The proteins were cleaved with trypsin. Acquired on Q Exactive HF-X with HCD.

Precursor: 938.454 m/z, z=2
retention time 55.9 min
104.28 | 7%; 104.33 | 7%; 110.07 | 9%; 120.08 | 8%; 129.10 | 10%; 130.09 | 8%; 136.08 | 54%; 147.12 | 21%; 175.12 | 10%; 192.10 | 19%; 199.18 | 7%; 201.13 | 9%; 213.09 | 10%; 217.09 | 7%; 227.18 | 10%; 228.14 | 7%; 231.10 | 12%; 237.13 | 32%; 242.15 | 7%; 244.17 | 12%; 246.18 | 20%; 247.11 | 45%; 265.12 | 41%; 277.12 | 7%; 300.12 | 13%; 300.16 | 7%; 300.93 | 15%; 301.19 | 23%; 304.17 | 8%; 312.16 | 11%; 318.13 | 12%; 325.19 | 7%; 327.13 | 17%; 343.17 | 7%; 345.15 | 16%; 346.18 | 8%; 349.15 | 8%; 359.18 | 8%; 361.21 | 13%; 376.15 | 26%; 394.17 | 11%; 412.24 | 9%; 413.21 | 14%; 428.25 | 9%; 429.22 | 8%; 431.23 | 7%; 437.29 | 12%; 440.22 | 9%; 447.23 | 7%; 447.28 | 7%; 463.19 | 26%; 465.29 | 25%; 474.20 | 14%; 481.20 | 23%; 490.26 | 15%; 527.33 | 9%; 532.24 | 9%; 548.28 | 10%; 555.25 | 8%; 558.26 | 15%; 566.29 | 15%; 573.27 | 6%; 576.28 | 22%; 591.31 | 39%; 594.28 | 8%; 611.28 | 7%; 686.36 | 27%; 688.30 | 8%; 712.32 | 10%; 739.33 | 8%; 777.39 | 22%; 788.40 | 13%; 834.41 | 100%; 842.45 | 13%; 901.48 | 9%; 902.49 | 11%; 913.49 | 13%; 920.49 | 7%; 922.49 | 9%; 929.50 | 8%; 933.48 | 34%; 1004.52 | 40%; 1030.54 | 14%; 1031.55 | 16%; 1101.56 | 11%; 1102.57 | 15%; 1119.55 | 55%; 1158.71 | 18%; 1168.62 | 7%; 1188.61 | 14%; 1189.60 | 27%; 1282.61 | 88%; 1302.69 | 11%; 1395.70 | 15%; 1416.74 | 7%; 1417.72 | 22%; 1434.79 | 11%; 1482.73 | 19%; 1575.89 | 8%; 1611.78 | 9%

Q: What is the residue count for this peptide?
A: Number of residues: 16.

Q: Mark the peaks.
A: 129.10 is y1-H2O | 130.09 is y1-NH3 | 136.08 is immonium Y | 147.12 is y1 | 201.13 is int(SL) | 213.09 is int(TE-H2O) | 217.09 is int(ES) | 228.14 is int(AVG) | 231.10 is int(TE) | 237.13 is a2 | 246.18 is y2 | 247.11 is b2-H2O | 265.12 is b2 | 300.12 is int(TES-H2O) | 318.13 is int(TES) | 343.17 is int(DAVG) | 361.21 is y3 | 376.15 is b3-H2O | 394.17 is b3 | 463.19 is b4-H2O | 474.20 is int(GWTE) | 481.20 is b4 | 490.26 is y4 | 566.29 is a5 | 576.28 is b5-H2O | 591.31 is y5 | 594.28 is b5 | 777.39 is y6 | 834.41 is y7 | 933.48 is y8 | 1004.52 is y9 | 1119.55 is y10 | 1282.61 is y11 | 1395.70 is y12 | 1482.73 is y13 | 1611.78 is y14

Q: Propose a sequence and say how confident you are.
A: YTESLYDAVGWTEDVK
Probability: 0.99

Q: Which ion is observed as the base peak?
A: Identity of m/z 834.41: y7 - the last 7 residues (GWTEDVK), charge 1+.